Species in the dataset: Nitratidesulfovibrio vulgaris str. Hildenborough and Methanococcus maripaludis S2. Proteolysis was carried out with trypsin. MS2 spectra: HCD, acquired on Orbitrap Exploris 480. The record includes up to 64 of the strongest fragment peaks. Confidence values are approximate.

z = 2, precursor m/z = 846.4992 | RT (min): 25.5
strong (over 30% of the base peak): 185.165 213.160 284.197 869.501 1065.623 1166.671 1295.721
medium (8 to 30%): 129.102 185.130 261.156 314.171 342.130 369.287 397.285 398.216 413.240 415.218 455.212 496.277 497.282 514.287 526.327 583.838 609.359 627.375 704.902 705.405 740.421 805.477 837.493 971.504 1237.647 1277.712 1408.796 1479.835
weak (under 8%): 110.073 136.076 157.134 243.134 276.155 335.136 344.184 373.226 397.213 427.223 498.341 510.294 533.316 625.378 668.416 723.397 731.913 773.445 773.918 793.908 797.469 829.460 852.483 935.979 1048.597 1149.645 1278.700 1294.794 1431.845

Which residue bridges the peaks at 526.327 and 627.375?
Gap of 101.048 observed, consistent with residue mass 101.048 for threonine (T).

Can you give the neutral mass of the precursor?
M = (m/z − 1.00728) × 2 = 1690.984 Da.

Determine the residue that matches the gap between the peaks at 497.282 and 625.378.
The difference is 128.096, which corresponds to lysine (K), residue mass 128.095.

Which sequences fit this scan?
VIALETPVPFKVHNK
Certainty: 99%

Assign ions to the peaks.
261.156: y2 +NK
398.216: y3 +H
497.282: y4 +V
625.378: y5 +K
869.501: y7 +PF
1065.623: y9 +PV
533.316: y9++
1166.671: y10 +T
583.838: y10++
1295.721: y11 +E
1408.796: y12 +L
704.902: y12++
1479.835: y13 +A
740.421: y13++
213.160: b2 +VI
284.197: b3 +A
397.285: b4 +L
526.327: b5 +E
627.375: b6 +T
1431.845: b13
773.445: b14++ +N
129.102: y1-H2O
1048.597: y9-NH3
1149.645: y10-NH3
1277.712: y11-H2O
731.913: y13-NH3++
609.359: b6-H2O
805.477: b8-H2O
185.165: a2
369.287: a4
837.493: precursor-H2O++
157.134: int. IA-CO
185.130: int. IA
243.134: int. LE
314.171: int. ALE
344.184: int. LET
373.226: int. PFK
415.218: int. ALET
668.416: int. PVPFKV
723.397: int. PFKVHN
110.073: immonium H
705.405: y12++ isotope

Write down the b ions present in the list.
b2, b3, b4, b5, b6, b13 and b14.

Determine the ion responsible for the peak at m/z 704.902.
m/z 704.902 is due to y12++, that is, the last 12 residues (LETPVPFKVHNK), charge 2+.

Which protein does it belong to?
Large ribosomal subunit protein uL22 (rpl22, P62649, Methanococcus maripaludis), residues 52 to 66.